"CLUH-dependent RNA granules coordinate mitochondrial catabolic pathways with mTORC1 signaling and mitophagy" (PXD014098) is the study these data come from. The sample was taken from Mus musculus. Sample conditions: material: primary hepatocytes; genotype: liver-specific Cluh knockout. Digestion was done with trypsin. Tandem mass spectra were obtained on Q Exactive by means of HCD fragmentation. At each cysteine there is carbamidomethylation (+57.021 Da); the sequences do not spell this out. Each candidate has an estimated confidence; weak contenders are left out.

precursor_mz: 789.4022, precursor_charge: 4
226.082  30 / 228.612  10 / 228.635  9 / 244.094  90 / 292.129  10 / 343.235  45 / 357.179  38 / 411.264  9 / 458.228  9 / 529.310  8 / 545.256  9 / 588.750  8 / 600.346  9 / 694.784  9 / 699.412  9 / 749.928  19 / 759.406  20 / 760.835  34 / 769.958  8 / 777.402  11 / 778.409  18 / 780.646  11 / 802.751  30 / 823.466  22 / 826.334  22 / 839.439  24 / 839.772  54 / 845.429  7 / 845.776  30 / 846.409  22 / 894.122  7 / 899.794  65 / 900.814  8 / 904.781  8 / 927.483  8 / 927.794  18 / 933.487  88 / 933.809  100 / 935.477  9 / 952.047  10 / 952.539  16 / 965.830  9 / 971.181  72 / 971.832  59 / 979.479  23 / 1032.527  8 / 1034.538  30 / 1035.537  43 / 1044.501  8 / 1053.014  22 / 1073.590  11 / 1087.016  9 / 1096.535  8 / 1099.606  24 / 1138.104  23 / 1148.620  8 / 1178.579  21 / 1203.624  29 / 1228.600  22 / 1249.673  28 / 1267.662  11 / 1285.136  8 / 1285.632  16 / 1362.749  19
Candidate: NELTYQMEQDHNLQSVLQERELLPVK [90%]
Mods: none | Formula: C136H220N38O46S | Intensity explained: 38% | Bonds covered: 10 of 25 | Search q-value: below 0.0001 | Protein match: ATP-dependent RNA helicase A (Dhx9, O70133) | Position in protein: 368-393 | Organism: Mus musculus
Annotation: 226.082 is b2-H2O | 244.094 is b2 | 343.235 is y3 | 357.179 is b3 | 458.228 is b4 | 769.958 is y13^2 | 802.751 is y20^3 | 845.429 is y21^3 | 899.794 is y22^3 | 933.487 is y23^3 | 952.047 is y16^2 | 971.181 is y24^3 | 1073.590 is y18^2 | 1138.104 is y19^2 | 1203.624 is y20^2 | 1267.662 is y21^2